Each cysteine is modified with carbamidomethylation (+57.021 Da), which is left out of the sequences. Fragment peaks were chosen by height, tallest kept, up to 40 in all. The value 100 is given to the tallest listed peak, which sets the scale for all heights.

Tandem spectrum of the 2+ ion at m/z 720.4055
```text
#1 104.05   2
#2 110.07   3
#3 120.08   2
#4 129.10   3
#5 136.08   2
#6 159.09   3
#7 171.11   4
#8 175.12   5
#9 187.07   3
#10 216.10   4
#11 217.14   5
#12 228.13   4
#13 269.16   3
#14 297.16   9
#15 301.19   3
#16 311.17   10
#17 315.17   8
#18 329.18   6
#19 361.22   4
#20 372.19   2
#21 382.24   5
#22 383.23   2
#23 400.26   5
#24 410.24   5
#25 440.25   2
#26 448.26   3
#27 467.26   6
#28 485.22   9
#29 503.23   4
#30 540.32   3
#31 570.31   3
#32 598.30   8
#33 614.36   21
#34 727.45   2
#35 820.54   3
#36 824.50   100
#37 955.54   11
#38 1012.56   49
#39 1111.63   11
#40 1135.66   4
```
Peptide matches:
1. IGGTVGMPLPGVSVR, probability 99%
Mods: none | Theoretical neutral mass: 1438.7966 Da | Mass error: -0.1 ppm | Bond coverage: 10 of 14 | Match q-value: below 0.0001 | Residues whose order the peaks leave open: I1-G2, P10-V12, S13-V14
Interpreted peaks: 104.05 -> immonium M | 171.11 -> b2 | 175.12 -> y1 | 216.10 -> GGT internal | 228.13 -> b3 | 301.19 -> a4 | 311.17 -> b4-H2O | 315.17 -> GGTV internal | 329.18 -> b4 | 361.22 -> y3 | 410.24 -> b5-H2O | 440.25 -> PGVSV internal | 467.26 -> b6-H2O | 598.30 -> b7-H2O | 614.36 -> y6 | 727.45 -> y7 | 824.50 -> y8 | 955.54 -> y9 | 1012.56 -> y10 | 1111.63 -> y11

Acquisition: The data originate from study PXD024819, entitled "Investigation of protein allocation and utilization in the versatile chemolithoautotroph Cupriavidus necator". The sample was taken from Cupriavidus necator H16. Recorded for this sample: strain: H16 (DSM 428); genome: GCA_000009285.2; material: whole cells; setting: chemostat steady state; medium: minimal medium, ammonium limitation (fructose carbon source); dilution rate: 0.20 per hour. The protease here was trypsin. Acquired on Q Exactive HF with HCD.